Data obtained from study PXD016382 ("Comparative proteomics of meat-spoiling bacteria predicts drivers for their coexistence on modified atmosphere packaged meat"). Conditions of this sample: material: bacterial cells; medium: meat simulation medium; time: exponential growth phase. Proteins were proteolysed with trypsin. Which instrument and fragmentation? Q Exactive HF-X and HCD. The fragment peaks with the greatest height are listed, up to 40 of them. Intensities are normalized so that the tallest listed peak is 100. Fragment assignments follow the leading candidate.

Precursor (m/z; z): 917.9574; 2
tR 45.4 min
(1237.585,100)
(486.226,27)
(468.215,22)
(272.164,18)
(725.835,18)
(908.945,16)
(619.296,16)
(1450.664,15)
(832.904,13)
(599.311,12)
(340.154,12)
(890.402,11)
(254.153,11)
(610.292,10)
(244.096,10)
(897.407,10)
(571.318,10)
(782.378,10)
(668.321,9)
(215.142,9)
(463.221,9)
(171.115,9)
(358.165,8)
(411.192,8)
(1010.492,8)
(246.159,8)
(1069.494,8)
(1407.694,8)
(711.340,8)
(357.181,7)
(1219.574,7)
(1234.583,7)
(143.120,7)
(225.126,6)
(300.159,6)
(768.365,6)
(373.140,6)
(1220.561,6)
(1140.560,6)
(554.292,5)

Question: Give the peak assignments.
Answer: 246.16 y(2) +AR; 768.37 y(6); 897.41 y(7) +E; 1010.49 y(8) +I; 1234.58 y(10) +SH; 668.32 y(11)²⁺ +T; 1450.66 y(12) +N[+0.9840]; 725.84 y(12)²⁺; 782.38 y(13)²⁺ +I; 832.90 y(14)²⁺ +T; 171.12 b(2) +GI; 272.16 b(3) +T; 254.15 b(3)-H2O; 143.12 a(2); 908.95 p-H2O²⁺

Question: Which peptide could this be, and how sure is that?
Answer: GITIN[+0.9840]TSHIEYETEAR (99%)

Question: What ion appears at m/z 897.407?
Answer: The identity of the m/z 897.407 peak is y(7): the last 7 residues (EYETEAR), charge 1+.

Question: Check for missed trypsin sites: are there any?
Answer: Count: 0.

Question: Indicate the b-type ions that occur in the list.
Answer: b2 and b3.

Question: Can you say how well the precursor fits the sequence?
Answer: The theoretical m/z is 917.9445, which gives an error of +14.0 ppm.